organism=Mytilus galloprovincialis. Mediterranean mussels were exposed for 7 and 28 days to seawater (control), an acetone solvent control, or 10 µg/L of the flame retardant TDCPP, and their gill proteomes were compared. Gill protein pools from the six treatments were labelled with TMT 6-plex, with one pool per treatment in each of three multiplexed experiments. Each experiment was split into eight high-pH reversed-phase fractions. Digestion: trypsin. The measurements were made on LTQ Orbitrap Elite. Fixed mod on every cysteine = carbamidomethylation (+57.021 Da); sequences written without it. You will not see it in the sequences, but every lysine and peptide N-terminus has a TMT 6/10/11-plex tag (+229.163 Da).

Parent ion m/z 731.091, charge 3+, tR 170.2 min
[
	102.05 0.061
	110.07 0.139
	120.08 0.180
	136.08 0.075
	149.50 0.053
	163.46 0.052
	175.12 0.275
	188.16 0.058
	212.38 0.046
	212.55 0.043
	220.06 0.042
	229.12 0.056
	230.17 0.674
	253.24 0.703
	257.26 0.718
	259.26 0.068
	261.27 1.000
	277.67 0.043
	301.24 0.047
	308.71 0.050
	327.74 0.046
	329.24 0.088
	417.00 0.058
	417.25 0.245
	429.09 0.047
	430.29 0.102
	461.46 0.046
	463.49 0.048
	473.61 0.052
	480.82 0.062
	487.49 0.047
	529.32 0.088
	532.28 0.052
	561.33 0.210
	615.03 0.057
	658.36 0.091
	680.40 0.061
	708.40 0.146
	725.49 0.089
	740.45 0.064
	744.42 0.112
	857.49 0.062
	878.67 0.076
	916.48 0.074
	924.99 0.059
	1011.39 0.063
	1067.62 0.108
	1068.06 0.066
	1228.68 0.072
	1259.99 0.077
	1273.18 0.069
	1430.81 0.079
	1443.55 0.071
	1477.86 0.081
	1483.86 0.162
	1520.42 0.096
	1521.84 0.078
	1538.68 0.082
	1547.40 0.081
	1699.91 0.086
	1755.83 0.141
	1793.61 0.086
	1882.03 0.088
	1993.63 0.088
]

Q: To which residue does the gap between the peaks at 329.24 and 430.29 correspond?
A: They sit 101.05 apart, and that matches threonine (T) (residue mass 101.05).

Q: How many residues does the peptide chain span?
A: Its length is 15 residues.

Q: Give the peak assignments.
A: 175.12 = y1; 417.25 = y3; 532.28 = y4; 744.42 = y6; 916.48 = y8; 1483.86 = y11; 329.24 = b1; 430.29 = b2; 561.33 = b3; 708.40 = b4; 1430.81 = b9-NH3; 301.24 = a1; 740.45 = int(PIKGD); 102.05 = Imm-E; 120.08 = Imm-F; 230.17 = intact tag

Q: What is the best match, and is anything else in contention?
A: VTMFPIKGDIVDLER
How sure: 0.99
Close rivals: none close

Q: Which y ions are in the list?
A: y1, y3, y4, y6, y8 and y11.

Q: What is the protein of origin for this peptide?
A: Intraflagellar transport protein 172 (MGAL_10B023766, A0A8B6CL25), residues 558 to 572.